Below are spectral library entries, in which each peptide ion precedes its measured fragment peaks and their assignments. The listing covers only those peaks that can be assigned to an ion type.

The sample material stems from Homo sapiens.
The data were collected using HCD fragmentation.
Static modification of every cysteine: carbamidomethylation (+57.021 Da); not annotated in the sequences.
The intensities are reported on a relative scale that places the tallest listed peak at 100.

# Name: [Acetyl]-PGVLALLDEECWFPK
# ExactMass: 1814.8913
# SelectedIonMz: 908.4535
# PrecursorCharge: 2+
296.160 (100%) b3
409.244 (85%) b4
268.165 (62%) a3
480.281 (56%) b5
244.165 (41%) y2
391.234 (16%) y3
147.113 (15%) y1
129.102 (13%) y1-H2O
593.365 (11%) b6
120.081 (10%) F immonium
226.155 (9%) y2-H2O
130.086 (7%) y1-NH3
347.117 (7%) int(CW)
159.092 (6%) W immonium
185.129 (6%) int(LA)
245.076 (5%) int(DE)
290.081 (5%) int(EC)
319.122 (5%) int(CW-CO)
737.344 (4%) y5
374.119 (4%) int(DEE)
1110.451 (4%) y8
298.212 (4%) int(LAL)
534.150 (4%) int(DEEC)
494.185 (3%) int(CWF)
157.134 (3%) int(LA-CO)
577.314 (3%) y4
229.118 (3%) int(LD)
217.133 (3%) int(FP-CO)
1223.550 (3%) y9
245.128 (3%) int(FP)
201.123 (3%) int(LD-CO)
Confidence: confident

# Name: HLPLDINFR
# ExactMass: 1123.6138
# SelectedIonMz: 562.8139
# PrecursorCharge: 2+
223.155 (100%) a2
874.478 (79%) y7
251.150 (60%) b2
110.072 (51%) H immonium
549.314 (22%) y4
86.097 (21%) L/I immonium
175.119 (10%) y1
326.171 (9%) int(PLD)
120.081 (7%) F immonium
664.342 (5%) y5
987.564 (4%) y8
857.454 (4%) y7-NH3
183.149 (4%) int(LP-CO)
777.425 (4%) y6
419.204 (3%) y3-NH3
211.144 (3%) int(LP)
437.743 (3%) y7++
439.255 (3%) int(LPLD)
158.092 (2%) y1-NH3
305.160 (2%) y2-NH3
436.230 (2%) y3
322.188 (2%) y2
112.087 (2%) R-NH3 immonium
553.295 (2%) int(PLDIN)
856.469 (1%) y7-H2O
Confidence: confident

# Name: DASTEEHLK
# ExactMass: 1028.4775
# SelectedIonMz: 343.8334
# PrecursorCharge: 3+
159.077 (100%) a2
422.214 (85%) y7++
655.342 (44%) y5
187.072 (37%) b2
378.699 (32%) y6++
413.209 (23%) y7-H2O++
189.087 (23%) int(ST)
526.299 (17%) y4
161.092 (17%) int(ST-CO)
147.113 (15%) y1
319.168 (11%) y5-H2O++
260.197 (10%) y2
756.388 (10%) y6
231.098 (9%) int(TE)
171.077 (9%) int(ST-H2O)
130.087 (8%) y1-NH3
129.103 (8%) y1-H2O
110.072 (7%) H immonium
Confidence: confident

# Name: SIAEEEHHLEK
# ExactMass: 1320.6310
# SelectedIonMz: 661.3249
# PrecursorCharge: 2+
173.129 (100%) a2
1121.530 (42%) y9
201.124 (34%) b2
244.167 (32%) a3
526.302 (19%) y4
129.103 (18%) y1-H2O
147.113 (16%) y1
561.271 (15%) y9++
130.087 (15%) y1-NH3
258.146 (14%) y2-H2O
792.397 (13%) y6
663.368 (13%) y5
921.442 (12%) y7
201.088 (10%) int(AE)
251.151 (9%) int(HL)
1050.486 (8%) y8
389.241 (8%) y3
1032.481 (8%) y8-H2O
517.252 (8%) int(EHHL)
272.162 (7%) b3
Confidence: confident